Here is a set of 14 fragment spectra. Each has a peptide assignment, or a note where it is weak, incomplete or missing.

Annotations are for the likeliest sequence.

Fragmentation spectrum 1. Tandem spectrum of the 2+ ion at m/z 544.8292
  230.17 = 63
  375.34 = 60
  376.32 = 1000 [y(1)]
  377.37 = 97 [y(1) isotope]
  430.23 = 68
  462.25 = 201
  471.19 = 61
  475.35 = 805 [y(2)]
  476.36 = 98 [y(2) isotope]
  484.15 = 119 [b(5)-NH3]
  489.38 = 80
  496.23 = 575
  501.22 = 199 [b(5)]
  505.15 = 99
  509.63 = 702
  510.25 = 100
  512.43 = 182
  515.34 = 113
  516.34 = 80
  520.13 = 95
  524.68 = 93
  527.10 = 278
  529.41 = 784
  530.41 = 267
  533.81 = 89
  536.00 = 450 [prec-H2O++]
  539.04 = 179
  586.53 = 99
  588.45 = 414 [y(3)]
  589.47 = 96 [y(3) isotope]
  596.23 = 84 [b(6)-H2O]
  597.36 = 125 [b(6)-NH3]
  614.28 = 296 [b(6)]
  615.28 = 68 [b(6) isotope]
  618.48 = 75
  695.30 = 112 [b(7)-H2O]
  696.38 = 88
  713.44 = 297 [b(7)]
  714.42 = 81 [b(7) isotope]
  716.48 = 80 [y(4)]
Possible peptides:
1. LGDSQLVK[+229.1629] - near certain, 99%
Bond coverage: 4 of 7

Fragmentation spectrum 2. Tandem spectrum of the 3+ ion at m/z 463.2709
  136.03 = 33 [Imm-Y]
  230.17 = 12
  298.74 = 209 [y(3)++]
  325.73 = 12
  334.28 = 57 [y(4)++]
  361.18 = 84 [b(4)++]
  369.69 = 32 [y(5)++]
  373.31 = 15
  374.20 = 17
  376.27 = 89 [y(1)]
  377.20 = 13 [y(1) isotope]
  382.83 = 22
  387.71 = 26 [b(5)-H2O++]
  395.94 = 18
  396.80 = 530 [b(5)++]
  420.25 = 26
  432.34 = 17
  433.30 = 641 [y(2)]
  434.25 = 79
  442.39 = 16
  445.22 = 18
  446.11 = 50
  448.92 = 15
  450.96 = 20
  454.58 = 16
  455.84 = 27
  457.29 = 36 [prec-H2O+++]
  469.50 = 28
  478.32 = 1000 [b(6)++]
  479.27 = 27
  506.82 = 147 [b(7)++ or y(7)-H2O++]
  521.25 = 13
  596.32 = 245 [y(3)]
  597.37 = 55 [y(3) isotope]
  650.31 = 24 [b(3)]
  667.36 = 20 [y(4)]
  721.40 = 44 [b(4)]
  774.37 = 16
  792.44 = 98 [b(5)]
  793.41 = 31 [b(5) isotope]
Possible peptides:
1. K[+229.1629]YEAAYGK[+229.1629] - very likely, 90%
2. [+229.1629]-KYEAAYGK[+229.1629] - long shot, 5%
Same sequence; the site is what is uncertain.
Bond coverage: 5 of 7

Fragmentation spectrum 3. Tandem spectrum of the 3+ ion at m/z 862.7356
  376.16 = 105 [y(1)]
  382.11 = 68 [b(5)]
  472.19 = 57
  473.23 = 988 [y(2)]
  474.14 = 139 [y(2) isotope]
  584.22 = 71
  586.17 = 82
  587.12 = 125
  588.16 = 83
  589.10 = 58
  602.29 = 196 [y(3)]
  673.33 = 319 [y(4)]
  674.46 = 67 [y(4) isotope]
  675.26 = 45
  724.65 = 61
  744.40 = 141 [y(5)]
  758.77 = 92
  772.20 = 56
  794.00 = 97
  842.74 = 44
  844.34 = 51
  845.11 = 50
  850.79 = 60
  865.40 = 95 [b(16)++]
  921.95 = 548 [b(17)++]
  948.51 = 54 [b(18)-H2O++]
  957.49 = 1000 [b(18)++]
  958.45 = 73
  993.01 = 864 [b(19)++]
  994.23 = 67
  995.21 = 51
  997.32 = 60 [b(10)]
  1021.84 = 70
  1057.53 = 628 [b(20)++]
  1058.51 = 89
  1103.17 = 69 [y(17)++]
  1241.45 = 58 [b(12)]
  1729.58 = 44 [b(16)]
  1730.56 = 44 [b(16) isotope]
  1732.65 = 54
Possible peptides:
1. AAAPAPEEEMDEC[+57.0215]EQALAAEPK[+229.1629] - very likely, 90%
Bond coverage: 9 of 21

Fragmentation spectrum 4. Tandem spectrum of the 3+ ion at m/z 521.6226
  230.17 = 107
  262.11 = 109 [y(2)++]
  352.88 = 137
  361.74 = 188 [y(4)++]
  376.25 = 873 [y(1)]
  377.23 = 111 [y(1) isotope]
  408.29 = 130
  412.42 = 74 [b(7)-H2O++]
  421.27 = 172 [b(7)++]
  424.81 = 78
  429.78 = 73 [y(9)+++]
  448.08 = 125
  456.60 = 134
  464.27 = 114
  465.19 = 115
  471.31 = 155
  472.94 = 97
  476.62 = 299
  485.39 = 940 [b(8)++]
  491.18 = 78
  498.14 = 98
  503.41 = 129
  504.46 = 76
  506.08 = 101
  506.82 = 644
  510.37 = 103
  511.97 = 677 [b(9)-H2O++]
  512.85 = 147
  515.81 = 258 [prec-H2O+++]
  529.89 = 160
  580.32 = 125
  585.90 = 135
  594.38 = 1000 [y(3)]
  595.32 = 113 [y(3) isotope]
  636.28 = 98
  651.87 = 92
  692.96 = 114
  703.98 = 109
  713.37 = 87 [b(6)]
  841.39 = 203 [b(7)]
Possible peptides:
1. LYHDIAQQAFK[+229.1629] - near certain, 98%
Bond coverage: 6 of 10

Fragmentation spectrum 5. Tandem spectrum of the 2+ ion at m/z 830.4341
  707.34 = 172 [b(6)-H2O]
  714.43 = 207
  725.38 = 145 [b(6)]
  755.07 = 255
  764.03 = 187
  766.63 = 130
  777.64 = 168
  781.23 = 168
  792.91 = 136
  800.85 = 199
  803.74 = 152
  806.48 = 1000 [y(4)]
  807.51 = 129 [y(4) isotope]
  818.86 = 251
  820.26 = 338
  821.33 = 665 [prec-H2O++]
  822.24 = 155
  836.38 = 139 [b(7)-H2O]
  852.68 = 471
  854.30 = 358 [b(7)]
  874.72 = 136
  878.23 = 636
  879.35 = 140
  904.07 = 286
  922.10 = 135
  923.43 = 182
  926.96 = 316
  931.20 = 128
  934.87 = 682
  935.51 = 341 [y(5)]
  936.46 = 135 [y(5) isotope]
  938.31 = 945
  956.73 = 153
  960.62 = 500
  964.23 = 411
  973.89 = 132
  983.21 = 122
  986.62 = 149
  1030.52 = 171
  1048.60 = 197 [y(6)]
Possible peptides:
1. YAETFLEPWFK[+229.1629] - toss-up, 45%
2. other - toss-up, 55%

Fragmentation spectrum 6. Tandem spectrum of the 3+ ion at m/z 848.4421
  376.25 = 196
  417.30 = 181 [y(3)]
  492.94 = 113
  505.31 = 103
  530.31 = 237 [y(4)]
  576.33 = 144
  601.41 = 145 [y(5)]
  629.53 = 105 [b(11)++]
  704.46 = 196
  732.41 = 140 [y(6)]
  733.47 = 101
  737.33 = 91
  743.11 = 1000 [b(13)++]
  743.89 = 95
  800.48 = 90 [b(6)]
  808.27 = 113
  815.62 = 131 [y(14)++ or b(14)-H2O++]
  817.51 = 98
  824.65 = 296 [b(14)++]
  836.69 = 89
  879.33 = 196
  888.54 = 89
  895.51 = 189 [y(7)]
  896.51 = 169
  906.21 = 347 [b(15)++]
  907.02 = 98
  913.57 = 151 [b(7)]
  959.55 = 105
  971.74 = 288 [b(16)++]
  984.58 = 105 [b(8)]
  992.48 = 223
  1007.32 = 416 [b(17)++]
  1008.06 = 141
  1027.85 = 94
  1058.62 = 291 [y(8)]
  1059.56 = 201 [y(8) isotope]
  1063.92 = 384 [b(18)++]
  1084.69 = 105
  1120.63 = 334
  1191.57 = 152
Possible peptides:
1. [+229.1629]-DIVDAGLAGDTNLYYMALIER isolated at M+1 - near certain, 98%
Bond coverage: 10 of 20

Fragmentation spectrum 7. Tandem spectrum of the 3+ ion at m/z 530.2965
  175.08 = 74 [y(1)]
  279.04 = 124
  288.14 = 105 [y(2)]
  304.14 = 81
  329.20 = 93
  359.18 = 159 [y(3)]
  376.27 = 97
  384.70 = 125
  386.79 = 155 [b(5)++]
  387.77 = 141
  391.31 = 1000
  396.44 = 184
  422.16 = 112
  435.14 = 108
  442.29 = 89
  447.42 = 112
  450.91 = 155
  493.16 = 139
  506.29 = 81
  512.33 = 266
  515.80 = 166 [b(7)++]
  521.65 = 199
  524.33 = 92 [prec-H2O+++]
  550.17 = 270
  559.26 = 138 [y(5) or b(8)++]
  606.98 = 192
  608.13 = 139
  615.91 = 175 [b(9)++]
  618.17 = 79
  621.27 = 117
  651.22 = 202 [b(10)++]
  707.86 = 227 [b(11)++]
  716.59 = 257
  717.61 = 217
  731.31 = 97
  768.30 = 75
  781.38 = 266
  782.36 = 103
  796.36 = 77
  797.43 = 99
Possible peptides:
1. K[+229.1629]ADVEEESLALR - toss-up, 45%
2. [+229.1629]-KADVEEESLALR - long shot, 25%
3. other - long shot, 30%
Same sequence; the site is what is uncertain.

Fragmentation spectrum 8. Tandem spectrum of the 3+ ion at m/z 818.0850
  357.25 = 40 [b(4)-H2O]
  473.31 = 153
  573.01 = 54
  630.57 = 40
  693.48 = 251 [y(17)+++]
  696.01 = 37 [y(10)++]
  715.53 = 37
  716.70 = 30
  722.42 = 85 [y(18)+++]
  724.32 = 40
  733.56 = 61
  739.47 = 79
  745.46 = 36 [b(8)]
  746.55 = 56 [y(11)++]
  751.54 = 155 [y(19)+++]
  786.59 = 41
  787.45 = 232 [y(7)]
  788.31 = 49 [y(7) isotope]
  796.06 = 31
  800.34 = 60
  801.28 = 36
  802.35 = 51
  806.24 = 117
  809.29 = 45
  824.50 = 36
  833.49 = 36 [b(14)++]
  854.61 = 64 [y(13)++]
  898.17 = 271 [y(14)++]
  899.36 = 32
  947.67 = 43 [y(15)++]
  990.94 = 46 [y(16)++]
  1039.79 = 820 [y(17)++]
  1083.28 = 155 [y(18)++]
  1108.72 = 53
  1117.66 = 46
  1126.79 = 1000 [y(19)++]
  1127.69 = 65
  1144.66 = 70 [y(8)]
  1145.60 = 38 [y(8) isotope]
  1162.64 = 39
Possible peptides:
1. SISSPSVSSETMDK[+229.1629]PVDLSTR - near certain, 99%
Bond coverage: 11 of 20

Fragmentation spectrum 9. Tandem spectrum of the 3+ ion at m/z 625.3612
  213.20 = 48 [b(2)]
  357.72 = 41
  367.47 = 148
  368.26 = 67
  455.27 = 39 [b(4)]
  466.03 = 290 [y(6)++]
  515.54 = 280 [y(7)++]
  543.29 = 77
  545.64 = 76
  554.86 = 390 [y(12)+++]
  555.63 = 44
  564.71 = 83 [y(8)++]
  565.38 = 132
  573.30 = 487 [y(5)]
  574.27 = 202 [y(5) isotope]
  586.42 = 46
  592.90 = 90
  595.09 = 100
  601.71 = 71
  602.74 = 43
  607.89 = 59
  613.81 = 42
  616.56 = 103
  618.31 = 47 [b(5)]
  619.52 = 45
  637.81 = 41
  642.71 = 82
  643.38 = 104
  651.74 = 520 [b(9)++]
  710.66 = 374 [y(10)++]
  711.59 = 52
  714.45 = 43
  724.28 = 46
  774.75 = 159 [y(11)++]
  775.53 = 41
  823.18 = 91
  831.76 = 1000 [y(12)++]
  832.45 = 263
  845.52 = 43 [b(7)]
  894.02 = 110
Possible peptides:
1. VINQYQVVK[+229.1629]PTAER - near certain, 99%
Bond coverage: 8 of 13

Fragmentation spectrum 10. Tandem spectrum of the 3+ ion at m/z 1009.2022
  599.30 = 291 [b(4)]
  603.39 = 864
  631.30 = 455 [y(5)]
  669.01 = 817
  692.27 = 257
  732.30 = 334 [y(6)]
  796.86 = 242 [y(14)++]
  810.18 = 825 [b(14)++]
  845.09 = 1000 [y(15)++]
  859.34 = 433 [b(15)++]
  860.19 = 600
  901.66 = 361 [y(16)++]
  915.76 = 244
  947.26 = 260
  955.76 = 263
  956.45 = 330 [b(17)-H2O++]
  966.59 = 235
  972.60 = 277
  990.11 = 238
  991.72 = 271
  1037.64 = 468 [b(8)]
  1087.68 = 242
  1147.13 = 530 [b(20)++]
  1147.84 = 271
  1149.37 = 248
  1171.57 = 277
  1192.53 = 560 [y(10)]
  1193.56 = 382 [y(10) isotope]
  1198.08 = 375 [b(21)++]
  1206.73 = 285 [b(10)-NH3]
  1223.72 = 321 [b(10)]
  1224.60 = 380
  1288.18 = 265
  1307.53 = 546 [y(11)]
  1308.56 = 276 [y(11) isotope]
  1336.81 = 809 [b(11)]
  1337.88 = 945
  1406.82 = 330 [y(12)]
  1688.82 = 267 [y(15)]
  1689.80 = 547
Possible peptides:
1. [+229.1629]-AALNPEIVSVIPNAVDPTDFTPDPFR isolated at M+1 - very likely, 90%
Bond coverage: 10 of 25

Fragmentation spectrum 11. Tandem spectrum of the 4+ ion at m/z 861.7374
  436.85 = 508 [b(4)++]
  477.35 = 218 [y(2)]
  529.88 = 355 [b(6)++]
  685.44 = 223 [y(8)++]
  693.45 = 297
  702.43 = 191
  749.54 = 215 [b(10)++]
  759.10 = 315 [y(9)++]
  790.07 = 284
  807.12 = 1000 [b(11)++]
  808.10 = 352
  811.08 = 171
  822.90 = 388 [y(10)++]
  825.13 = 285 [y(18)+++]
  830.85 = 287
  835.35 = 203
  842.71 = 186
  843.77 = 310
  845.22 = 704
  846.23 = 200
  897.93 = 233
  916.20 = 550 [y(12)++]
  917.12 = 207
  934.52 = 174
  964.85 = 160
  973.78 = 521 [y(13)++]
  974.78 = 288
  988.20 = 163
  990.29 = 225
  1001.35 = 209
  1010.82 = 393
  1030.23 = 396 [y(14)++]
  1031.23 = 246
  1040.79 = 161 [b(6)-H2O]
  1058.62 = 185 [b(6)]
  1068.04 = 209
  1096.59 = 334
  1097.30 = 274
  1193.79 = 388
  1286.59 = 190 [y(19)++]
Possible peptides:
1. [+229.1629]-K[+229.1629]LGDVSPTQIDVSQFGSFK[+229.1629]EDTK[+229.1629] isolated at M+1 - very likely, 90%
Bond coverage: 10 of 22

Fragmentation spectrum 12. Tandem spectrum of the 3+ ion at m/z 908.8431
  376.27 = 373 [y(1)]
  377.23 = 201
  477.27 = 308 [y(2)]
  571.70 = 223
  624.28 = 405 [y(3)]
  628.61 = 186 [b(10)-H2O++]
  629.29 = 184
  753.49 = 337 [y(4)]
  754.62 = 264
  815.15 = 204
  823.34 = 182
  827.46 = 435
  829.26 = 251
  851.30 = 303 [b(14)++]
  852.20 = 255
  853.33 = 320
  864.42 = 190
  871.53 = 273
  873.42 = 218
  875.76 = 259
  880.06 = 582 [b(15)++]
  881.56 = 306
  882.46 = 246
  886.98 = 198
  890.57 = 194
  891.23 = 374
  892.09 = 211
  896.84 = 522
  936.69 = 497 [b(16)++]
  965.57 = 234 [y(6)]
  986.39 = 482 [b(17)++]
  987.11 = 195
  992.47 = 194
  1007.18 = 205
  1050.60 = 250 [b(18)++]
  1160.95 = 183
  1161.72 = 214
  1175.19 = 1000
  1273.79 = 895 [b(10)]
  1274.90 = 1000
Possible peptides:
1. [+229.1629]-LM[+15.9949]ISAGQLTLPMEAGLVEFTK[+229.1629] isolated at M+1 - likely, 70%
2. [+229.1629]-LMISAGQLTLPM[+15.9949]EAGLVEFTK[+229.1629] isolated at M+1 - long shot, 20%
Same sequence; the site is what is uncertain.

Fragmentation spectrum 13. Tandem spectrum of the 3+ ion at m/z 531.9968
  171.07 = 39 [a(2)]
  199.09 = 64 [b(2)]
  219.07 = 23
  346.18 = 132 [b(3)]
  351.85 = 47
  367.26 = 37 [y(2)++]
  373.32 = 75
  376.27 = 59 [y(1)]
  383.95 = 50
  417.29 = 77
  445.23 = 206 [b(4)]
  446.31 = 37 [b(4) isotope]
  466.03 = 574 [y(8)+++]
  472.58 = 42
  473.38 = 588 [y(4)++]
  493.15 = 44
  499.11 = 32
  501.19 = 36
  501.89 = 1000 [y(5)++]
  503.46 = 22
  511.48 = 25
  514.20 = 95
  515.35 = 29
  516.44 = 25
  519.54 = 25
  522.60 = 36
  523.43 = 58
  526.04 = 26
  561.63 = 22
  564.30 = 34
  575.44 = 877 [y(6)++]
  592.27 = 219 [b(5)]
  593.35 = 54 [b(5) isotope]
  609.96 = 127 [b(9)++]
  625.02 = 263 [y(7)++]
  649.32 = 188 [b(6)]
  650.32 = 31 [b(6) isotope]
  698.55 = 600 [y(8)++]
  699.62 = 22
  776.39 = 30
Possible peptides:
1. VVFVFGPDK[+229.1629]K[+229.1629] - near certain, 99%
Bond coverage: 7 of 9

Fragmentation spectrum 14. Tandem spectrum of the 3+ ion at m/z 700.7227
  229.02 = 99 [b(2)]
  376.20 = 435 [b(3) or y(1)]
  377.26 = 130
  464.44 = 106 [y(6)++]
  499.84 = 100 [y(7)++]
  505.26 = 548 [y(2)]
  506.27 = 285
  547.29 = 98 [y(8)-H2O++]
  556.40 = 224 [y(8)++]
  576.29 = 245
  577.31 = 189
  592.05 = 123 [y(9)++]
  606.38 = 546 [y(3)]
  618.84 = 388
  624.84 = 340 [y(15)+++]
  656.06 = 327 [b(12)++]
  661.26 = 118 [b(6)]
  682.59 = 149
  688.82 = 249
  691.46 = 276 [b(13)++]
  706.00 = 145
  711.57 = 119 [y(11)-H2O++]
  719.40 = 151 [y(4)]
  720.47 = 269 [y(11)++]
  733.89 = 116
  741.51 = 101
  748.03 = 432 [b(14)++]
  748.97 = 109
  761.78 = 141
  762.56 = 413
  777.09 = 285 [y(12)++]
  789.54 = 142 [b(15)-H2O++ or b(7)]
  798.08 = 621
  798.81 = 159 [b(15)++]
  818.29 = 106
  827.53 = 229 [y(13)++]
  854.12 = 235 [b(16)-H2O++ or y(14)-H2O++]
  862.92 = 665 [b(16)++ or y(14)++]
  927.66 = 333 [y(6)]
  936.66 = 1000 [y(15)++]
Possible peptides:
1. VEFATLQEALAHALTEK[+229.1629] - near certain, 99%
Bond coverage: 12 of 16

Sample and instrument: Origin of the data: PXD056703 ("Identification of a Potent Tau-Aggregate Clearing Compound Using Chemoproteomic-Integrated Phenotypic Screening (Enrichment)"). Taxon: Homo sapiens. Conditions of this sample: strain: SH-SY5Y; material: cell lysate; extract: streptavidin enrichment of probe-labelled proteins. For digestion, trypsin was used. Recorded with CID fragmentation (instrument: Orbitrap Fusion Lumos). The fragment scans are low resolution (about ±0.5 m/z).